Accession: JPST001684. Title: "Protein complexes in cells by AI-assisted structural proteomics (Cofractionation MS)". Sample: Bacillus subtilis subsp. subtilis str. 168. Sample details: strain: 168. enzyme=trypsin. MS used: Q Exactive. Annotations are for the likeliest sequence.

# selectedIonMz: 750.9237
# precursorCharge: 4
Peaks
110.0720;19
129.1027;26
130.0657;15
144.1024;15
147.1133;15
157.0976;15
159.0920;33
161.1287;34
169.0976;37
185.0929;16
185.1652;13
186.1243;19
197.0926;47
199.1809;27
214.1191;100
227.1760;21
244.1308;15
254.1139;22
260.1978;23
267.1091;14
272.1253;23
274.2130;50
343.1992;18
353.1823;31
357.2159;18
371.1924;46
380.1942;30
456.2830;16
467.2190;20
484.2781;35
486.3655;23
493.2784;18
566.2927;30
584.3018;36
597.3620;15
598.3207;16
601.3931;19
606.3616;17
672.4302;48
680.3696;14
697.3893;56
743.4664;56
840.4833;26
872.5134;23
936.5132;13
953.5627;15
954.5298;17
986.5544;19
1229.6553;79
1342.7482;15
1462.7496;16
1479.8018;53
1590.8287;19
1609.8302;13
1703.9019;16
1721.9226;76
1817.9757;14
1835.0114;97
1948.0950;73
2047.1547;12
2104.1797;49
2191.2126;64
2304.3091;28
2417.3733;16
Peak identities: -
Candidate: unknown
Measured neutral mass: 2999.666 Da